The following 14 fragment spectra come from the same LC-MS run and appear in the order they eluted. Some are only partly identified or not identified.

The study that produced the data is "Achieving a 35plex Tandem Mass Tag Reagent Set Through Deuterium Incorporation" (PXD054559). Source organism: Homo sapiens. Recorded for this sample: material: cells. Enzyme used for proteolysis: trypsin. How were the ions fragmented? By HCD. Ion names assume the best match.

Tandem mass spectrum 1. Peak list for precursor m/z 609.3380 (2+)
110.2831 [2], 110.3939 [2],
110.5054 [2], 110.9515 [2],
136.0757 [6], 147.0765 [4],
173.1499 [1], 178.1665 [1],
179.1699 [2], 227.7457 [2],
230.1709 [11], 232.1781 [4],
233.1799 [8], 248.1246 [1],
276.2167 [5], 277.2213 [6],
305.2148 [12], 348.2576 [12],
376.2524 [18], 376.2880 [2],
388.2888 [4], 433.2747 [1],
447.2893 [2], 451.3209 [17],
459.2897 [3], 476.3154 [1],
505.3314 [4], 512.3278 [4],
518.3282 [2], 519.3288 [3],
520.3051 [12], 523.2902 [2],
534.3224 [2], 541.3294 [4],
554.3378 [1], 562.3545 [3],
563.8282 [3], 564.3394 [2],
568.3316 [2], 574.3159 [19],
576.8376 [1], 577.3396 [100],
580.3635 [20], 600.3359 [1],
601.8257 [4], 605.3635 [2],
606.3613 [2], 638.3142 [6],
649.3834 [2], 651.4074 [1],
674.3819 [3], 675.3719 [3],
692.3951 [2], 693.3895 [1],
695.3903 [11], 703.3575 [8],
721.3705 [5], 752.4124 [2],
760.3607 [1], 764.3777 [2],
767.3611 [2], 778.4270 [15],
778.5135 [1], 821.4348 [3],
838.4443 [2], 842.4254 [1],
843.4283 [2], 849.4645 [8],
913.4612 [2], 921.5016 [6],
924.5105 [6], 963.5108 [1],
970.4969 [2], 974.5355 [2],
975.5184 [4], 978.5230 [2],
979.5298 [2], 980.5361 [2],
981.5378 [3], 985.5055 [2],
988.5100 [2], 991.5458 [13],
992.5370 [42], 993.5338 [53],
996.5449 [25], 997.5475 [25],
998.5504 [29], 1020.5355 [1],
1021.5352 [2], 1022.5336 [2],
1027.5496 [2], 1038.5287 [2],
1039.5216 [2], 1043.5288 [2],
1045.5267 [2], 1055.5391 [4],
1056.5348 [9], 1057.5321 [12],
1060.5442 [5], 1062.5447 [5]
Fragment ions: no ion series assigned
Proposed sequence: no reliable match

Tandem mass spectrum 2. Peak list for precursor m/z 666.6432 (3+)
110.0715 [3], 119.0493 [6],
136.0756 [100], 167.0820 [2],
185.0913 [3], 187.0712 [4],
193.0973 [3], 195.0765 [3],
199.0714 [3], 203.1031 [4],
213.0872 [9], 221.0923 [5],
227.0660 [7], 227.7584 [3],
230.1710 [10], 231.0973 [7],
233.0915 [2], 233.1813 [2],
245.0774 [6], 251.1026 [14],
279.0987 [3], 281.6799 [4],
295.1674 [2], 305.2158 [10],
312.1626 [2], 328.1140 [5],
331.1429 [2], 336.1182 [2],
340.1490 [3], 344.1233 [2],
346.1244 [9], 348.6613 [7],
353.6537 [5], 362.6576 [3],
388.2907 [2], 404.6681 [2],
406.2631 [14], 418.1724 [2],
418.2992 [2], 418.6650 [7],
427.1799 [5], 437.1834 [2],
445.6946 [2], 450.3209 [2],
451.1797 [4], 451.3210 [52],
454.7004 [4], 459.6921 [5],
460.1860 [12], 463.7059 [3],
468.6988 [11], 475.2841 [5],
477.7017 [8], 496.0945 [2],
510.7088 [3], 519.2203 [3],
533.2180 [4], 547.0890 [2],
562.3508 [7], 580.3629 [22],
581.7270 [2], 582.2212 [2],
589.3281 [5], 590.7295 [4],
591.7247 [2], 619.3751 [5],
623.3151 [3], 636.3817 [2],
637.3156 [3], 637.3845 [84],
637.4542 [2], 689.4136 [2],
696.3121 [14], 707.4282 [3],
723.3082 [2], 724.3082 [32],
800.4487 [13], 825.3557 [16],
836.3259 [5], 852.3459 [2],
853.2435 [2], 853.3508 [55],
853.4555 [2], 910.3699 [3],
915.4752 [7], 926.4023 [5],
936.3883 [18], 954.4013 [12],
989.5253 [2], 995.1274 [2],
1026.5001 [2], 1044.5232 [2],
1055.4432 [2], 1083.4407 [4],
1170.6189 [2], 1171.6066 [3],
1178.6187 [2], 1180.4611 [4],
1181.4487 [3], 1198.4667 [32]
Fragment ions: no ion series assigned
Proposed sequence: none found

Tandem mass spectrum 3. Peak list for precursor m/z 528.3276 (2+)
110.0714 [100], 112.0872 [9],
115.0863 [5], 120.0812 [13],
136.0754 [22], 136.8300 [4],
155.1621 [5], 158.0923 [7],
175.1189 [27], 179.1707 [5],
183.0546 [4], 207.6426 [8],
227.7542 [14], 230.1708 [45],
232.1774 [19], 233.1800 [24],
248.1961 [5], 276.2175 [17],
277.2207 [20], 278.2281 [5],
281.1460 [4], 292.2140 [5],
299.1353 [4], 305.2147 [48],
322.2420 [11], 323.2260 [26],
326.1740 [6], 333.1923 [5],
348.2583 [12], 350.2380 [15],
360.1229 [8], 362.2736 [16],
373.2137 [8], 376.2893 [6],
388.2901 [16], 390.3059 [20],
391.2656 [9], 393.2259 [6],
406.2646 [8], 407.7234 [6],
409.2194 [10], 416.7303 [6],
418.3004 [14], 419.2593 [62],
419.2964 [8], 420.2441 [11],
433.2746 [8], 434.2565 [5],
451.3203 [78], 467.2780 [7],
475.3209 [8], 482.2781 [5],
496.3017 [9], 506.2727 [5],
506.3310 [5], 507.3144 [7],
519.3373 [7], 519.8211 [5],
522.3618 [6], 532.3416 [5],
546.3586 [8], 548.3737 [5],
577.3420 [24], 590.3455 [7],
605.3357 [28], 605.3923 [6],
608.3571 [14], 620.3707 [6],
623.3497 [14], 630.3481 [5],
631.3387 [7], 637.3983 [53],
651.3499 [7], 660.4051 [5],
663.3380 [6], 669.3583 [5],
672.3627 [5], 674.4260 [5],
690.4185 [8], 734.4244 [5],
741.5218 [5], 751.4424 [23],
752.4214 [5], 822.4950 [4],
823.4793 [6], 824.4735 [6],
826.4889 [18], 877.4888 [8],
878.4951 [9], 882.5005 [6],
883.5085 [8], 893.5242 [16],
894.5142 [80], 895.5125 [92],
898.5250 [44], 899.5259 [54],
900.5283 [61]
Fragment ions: no ion series assigned
Proposed sequence: unknown

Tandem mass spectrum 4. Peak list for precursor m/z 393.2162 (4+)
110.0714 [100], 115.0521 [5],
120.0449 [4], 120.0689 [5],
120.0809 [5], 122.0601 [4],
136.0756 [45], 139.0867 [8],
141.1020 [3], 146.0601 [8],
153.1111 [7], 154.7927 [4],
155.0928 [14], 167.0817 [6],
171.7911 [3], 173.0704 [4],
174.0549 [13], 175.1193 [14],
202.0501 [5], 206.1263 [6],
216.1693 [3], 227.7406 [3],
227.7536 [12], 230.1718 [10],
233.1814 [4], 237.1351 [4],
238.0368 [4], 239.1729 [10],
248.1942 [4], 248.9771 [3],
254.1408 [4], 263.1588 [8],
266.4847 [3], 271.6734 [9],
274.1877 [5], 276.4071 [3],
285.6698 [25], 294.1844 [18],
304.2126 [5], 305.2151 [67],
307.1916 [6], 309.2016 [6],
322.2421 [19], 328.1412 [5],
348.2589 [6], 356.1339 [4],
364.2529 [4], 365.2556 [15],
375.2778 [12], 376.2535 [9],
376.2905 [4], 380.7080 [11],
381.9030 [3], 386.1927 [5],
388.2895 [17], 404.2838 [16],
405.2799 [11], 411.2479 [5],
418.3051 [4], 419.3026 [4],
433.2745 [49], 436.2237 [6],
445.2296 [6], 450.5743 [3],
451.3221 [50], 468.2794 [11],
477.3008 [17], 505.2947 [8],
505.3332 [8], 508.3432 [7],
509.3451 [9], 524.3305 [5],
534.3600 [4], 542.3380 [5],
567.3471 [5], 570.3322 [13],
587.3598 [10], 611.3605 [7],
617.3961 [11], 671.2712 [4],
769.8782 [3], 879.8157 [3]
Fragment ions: no ion series assigned
Proposed sequence: unassigned

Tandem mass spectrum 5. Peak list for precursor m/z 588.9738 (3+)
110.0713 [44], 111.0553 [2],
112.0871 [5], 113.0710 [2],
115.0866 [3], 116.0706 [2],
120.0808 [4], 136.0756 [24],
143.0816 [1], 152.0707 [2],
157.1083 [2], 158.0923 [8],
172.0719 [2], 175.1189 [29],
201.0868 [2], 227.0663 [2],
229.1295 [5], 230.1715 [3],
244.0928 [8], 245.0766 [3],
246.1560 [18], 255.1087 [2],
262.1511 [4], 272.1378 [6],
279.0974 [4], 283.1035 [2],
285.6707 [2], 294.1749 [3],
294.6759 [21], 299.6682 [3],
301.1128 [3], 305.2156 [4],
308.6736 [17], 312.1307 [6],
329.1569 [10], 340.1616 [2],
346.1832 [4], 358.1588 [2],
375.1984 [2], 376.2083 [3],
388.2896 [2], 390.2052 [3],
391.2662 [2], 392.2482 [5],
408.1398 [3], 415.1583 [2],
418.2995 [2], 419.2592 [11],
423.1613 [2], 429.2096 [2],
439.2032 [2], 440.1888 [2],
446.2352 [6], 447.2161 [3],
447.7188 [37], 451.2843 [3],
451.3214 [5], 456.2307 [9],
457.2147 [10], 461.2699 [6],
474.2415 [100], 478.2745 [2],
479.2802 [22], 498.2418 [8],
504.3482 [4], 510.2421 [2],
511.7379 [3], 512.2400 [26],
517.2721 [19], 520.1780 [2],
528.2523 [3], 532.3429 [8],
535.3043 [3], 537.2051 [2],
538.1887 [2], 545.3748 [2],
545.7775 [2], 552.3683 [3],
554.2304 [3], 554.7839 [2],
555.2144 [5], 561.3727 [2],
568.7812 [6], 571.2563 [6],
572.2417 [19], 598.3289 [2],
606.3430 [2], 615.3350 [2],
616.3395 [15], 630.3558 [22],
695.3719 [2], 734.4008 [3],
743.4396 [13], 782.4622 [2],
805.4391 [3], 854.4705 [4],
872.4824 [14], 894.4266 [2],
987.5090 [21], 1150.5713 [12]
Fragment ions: no ion series assigned
Proposed sequence: unidentified
A peptide near this m/z would explain some peaks: (+304.21)-SSHYDELLAAEAR (3+), giving y1 (175.1189), y2 (246.1560), y3 (375.1984), y4 (446.2352), b2 (479.2802), y5 (517.2721), b3 (616.3395), y6 (630.3558), y7 (743.4396), y8 (872.4824), b5 (894.4266), y9 (987.5090), y10 (1150.5713)

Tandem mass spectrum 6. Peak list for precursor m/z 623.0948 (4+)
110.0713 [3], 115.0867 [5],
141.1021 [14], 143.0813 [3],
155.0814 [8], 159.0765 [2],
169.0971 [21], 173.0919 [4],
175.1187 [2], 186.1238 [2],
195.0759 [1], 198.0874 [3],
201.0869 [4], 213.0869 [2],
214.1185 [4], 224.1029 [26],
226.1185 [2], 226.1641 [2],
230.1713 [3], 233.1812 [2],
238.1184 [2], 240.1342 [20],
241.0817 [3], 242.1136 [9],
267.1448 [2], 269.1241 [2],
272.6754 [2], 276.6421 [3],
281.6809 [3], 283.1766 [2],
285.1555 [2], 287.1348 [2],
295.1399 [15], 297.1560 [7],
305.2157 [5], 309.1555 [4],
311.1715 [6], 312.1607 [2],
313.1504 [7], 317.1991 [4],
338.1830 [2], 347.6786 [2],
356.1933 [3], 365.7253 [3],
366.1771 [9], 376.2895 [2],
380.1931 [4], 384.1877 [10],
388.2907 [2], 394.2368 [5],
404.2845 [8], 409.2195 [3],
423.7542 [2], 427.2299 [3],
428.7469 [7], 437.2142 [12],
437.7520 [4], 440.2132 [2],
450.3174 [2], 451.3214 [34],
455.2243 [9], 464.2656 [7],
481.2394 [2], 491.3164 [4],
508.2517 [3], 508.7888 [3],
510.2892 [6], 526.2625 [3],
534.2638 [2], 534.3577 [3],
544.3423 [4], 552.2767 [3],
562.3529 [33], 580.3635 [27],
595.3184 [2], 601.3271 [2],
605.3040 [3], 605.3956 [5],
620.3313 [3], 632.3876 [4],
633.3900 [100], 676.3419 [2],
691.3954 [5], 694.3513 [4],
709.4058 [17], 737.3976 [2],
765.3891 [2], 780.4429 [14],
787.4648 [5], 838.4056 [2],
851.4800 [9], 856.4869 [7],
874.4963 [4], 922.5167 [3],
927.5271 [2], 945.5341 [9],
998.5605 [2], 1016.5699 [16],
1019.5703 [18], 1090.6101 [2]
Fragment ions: no ion series assigned
Proposed sequence: not identified

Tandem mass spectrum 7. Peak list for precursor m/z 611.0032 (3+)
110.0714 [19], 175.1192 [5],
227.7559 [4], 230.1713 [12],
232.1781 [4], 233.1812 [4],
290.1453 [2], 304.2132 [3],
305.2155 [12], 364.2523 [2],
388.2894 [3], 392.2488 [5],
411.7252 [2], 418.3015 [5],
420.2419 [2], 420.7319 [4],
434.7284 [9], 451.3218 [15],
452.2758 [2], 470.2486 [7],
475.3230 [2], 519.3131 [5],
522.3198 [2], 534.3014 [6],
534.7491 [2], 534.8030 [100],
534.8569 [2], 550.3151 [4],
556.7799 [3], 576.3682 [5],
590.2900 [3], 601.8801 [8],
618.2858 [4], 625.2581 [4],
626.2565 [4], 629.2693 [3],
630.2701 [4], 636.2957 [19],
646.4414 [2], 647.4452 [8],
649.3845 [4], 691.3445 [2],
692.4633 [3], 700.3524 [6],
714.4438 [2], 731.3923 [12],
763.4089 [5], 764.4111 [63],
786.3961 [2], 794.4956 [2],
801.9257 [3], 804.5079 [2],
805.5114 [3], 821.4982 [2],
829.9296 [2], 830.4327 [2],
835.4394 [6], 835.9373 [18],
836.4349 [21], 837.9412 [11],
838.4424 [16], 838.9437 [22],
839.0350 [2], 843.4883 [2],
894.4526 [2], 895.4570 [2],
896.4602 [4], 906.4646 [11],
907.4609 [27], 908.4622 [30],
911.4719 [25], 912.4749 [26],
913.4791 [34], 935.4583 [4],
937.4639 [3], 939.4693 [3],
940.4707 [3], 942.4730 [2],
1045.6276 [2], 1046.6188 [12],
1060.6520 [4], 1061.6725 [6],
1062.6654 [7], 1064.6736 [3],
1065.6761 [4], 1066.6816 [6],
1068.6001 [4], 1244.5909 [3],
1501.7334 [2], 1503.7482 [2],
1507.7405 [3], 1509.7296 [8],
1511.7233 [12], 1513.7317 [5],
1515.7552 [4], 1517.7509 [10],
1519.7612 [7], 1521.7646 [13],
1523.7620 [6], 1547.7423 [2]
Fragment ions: no ion series assigned
Proposed sequence: unknown

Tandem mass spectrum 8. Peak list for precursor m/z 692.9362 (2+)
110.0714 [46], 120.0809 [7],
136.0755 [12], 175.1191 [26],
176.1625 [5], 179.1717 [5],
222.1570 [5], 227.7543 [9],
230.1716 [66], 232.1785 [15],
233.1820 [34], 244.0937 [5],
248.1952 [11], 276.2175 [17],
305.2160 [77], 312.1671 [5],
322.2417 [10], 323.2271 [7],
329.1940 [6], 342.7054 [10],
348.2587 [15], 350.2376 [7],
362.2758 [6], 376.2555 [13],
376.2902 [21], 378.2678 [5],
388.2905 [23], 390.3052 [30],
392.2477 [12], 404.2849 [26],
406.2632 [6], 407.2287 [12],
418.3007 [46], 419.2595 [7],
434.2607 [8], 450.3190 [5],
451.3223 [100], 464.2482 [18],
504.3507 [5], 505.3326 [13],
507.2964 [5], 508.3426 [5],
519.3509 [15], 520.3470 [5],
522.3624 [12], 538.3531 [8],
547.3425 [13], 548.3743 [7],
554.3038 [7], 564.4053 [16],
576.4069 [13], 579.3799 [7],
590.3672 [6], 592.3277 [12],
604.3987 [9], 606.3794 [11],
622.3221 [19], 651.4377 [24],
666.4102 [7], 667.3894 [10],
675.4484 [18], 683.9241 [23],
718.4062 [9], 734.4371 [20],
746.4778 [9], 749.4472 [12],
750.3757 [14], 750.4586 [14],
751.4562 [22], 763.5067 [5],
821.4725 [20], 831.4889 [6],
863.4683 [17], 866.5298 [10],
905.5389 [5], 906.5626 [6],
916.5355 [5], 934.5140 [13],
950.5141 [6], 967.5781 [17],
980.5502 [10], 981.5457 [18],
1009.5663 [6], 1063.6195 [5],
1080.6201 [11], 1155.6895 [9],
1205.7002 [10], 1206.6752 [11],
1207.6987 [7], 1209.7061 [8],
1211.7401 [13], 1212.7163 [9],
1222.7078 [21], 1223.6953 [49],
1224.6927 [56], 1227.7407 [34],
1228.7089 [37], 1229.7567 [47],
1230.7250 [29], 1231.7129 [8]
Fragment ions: whole tag (305.2160), a1 (390.3052), b1 (418.3007), y1 (451.3223), b2 (519.3509), y2 (564.4053), b3 (606.3794), y3 (651.4377), b4 (734.4371), b5 (821.4725), y5 (866.5298), y6 (967.5781)
Proposed sequence: (+304.21)-LTSQSLK(+304.21)
Match probability: 0.80

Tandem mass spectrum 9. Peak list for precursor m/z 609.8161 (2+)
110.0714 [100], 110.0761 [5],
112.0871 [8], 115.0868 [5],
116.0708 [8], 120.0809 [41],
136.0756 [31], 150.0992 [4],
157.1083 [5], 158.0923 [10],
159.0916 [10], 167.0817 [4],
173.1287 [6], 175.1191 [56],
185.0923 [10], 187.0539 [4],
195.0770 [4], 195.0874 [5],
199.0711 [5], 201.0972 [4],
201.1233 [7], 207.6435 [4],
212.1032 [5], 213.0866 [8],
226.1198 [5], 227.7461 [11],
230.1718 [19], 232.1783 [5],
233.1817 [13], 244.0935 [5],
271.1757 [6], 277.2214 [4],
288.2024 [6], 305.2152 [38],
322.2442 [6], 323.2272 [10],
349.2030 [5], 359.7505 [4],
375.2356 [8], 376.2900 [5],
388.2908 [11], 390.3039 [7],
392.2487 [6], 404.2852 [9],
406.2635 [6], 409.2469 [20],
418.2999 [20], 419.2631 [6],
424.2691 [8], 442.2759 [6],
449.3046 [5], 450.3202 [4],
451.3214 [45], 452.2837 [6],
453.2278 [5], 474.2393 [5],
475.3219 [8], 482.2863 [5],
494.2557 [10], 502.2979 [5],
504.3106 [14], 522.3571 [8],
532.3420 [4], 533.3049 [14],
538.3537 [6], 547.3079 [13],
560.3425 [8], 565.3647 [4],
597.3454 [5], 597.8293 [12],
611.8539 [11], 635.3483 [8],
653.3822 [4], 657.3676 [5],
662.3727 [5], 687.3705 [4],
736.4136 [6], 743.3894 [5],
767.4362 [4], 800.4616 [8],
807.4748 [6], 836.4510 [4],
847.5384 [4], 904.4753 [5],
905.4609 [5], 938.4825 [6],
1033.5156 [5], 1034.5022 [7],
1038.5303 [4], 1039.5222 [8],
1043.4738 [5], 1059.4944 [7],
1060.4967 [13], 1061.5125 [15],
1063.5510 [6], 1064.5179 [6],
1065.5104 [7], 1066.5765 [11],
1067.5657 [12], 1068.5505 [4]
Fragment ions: no ion series assigned
Proposed sequence: no reliable match

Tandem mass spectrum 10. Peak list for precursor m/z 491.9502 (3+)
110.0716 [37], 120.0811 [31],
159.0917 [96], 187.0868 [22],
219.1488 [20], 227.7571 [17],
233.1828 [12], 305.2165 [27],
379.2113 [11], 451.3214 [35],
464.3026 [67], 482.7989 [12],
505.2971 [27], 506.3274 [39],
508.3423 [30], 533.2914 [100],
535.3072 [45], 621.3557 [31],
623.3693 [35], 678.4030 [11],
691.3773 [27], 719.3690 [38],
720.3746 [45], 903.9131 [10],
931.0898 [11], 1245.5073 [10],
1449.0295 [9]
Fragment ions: no ion series assigned
Proposed sequence: no confident match

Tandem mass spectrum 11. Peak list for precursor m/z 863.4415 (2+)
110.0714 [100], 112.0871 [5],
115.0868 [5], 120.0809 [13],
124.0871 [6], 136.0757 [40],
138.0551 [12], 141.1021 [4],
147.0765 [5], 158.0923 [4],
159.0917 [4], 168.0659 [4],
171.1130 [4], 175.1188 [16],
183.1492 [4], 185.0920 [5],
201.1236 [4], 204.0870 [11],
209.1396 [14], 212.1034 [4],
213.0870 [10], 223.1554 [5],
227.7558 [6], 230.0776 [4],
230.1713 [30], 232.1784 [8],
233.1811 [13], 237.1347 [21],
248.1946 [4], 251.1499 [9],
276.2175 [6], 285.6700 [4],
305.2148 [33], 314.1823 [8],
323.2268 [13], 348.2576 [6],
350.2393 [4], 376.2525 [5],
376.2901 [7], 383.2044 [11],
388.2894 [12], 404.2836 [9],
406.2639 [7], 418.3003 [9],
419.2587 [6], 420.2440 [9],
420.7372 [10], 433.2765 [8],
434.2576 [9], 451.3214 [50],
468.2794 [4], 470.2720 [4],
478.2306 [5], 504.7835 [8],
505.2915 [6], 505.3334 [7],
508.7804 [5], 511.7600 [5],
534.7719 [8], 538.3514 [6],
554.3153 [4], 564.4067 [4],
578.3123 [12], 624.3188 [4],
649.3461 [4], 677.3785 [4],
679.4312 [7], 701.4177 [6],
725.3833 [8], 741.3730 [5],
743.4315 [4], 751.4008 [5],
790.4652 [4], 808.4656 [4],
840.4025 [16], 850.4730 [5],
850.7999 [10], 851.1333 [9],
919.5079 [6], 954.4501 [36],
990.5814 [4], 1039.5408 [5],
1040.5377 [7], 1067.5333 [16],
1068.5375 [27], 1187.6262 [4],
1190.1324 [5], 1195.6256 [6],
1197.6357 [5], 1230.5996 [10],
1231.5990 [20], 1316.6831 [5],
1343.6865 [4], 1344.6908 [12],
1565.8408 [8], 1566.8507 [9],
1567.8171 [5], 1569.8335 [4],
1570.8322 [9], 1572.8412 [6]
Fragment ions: no ion series assigned
Proposed sequence: not identified

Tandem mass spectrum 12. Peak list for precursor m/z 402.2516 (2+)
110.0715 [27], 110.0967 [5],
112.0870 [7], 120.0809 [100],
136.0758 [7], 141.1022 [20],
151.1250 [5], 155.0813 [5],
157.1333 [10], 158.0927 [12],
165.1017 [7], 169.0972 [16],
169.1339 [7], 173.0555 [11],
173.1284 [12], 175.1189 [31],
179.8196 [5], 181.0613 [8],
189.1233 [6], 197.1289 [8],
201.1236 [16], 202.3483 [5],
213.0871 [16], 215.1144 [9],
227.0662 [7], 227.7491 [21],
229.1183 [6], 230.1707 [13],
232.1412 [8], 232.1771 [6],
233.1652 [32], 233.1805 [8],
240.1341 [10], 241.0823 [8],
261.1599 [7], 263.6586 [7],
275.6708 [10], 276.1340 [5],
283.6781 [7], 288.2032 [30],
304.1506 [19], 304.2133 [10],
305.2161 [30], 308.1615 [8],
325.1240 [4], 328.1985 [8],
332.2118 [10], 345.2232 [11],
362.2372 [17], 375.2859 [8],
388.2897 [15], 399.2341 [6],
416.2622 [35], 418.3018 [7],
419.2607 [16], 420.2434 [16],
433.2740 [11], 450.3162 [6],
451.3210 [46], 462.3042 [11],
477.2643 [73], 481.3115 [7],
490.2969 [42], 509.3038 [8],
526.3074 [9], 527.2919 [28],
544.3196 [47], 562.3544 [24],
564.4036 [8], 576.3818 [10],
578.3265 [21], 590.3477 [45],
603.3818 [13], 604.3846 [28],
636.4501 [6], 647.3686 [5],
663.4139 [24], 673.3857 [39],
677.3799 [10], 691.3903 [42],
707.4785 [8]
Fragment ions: no ion series assigned
Proposed sequence: unknown

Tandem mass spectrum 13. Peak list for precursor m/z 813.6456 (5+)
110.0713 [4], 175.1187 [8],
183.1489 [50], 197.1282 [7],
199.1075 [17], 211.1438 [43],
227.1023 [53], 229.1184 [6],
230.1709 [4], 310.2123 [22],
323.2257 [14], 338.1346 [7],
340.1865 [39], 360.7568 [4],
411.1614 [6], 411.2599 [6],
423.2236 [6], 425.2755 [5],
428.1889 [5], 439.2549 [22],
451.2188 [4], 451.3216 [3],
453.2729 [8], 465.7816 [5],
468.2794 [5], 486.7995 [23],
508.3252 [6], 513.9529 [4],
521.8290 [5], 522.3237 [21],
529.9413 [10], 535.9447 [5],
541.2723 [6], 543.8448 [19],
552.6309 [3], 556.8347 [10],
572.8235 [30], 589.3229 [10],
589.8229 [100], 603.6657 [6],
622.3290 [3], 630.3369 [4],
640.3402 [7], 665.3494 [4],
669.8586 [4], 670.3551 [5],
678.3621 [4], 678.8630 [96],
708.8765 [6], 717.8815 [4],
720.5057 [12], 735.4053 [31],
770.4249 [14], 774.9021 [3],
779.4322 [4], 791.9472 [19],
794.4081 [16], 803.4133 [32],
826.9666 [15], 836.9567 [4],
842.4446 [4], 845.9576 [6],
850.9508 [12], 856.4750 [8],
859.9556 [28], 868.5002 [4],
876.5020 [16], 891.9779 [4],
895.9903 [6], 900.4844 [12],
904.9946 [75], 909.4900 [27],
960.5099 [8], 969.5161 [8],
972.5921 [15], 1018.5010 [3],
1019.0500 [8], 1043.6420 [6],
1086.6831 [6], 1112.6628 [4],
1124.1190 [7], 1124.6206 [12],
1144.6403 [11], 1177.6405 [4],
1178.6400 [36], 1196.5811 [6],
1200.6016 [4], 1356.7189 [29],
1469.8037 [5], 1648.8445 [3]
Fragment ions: no ion series assigned
Proposed sequence: unknown

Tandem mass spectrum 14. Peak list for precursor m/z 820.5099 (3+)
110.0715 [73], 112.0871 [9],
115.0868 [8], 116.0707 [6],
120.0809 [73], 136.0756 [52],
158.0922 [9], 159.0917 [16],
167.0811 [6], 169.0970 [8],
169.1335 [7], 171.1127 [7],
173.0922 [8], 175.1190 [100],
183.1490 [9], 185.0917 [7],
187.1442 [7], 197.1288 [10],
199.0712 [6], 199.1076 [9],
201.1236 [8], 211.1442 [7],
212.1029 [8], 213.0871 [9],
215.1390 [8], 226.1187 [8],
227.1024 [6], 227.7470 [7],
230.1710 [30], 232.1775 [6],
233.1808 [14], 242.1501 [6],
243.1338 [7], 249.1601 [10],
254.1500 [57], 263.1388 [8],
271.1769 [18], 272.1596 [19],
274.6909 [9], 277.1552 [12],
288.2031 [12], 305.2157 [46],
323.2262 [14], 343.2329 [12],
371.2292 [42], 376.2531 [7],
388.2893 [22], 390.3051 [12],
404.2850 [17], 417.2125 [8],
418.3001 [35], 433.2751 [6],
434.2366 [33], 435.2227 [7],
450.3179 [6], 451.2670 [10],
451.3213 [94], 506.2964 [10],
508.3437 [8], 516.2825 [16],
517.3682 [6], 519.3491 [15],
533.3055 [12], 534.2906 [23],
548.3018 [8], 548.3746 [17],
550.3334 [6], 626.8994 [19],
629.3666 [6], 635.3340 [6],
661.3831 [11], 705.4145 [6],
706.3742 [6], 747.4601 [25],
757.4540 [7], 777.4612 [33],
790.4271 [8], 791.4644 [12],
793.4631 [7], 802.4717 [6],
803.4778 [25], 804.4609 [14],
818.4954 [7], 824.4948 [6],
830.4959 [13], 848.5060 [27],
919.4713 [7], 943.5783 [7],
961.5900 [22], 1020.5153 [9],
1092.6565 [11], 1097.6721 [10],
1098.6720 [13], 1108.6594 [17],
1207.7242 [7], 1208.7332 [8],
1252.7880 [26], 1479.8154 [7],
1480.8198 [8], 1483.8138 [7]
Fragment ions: imm F (120.0809), whole tag (305.2157), a1 (390.3051), b1 (418.3001), y1 (451.3213), b2 (519.3491), y6++ (626.8994), b4 (747.4601), internal PNTGK(+304.21) (802.4717), b5-H2O (830.4959), b5 (848.5060), b6-H2O (943.5783), b6 (961.5900), b7 (1108.6594), b8 (1207.7242), b8 isotope (1208.7332), y6 (1252.7880)
Proposed sequence: (+304.21)-LTLDTIFVPNTGK(+304.21)K(+304.21)
Match probability: 0.90